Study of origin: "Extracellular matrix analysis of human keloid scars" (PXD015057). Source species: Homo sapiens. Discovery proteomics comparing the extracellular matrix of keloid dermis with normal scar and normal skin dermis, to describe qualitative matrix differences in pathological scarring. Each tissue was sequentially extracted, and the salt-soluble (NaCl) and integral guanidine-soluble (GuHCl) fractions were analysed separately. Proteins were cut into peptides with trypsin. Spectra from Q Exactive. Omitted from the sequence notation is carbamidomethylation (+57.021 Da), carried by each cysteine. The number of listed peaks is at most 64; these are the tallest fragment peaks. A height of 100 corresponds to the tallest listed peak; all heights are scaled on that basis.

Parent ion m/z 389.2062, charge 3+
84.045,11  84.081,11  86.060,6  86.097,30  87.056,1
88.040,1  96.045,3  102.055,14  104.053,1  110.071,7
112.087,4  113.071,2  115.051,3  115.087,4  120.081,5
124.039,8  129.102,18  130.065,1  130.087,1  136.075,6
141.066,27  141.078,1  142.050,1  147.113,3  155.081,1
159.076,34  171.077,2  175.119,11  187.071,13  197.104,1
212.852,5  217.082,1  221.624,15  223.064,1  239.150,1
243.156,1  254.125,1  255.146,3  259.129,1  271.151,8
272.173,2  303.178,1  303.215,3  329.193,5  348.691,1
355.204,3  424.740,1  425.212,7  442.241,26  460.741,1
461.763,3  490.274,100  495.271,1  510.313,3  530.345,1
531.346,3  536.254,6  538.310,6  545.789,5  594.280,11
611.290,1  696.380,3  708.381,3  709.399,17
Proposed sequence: GEGGRPGLP[+15.9949]GPR
Confidence: probable, 90%
Next best: none
Modified residues: oxidation on P9; Elemental formula: C48H80N18O16; Protein match: Complement C1q tumor necrosis factor-related protein 5 (C1QTNF5, Q9BXJ0)
Fragment matches: {"84.05": "imm(E-H2O)", "86.10": "imm(L/I)", "87.06": "internal-GG-CO", "102.06": "imm(E)", "112.09": "imm(R-NH3)", "115.05": "internal-GG", "155.08": "internal-PG", "159.08": "a2", "171.08": "internal-P[+15.9949]G", "175.12": "y1", "187.07": "b2", "221.62": "y4^2", "255.15": "y2-NH3", "271.15": "internal-GGR", "272.17": "y2", "329.19": "y3", "355.20": "y7^2", "424.74": "y8-NH3^2", "425.21": "y4-NH3", "442.24": "y4", "461.76": "y9^2", "490.27": "y10^2", "536.25": "b6-H2O", "545.79": "y11-H2O^2", "611.29": "b7", "709.40": "y7"}